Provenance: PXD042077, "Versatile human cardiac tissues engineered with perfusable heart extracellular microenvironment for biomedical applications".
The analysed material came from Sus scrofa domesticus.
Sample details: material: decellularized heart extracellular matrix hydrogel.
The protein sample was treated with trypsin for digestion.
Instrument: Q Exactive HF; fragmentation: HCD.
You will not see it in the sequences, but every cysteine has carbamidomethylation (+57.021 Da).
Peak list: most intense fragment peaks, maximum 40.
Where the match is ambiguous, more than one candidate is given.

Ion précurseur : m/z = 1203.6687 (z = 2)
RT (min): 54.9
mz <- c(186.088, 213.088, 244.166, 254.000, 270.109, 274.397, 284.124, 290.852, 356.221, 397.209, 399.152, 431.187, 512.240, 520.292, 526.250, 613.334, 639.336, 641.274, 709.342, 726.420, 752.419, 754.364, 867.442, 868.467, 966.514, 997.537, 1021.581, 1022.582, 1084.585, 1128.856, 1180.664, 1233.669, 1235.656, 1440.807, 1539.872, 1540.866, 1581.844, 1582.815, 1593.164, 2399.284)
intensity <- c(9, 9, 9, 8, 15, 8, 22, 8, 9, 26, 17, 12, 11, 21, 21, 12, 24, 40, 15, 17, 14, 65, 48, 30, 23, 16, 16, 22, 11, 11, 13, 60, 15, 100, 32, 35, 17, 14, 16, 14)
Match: DPGELELIVPSPAFILAAESLPK, probability 90%
Modifications: none
Chemical formula: C112H180N24O34
Monoisotopic mass: 2405.3094 Da
Precursor error: +5.6 ppm
Bond coverage: 9 of 22
Specificity: one end was not made by the enzyme
Peak annotations:
* 244.166 = y2
* 1440.807 = y14
* 1539.872 = y15
* 213.088 = b2
* 270.109 = b3
* 399.152 = b4
* 512.240 = b5
* 641.274 = b6
* 754.364 = b7
* 867.442 = b8
* 966.514 = b9
* 284.124 = int. PGE
* 356.221 = int. LEL
* 397.209 = int. PGEL
* 526.250 = int. PGELE
* 613.334 = int. PSPAFI
* 639.336 = int. PGELEL
* 1540.866 = y15 13C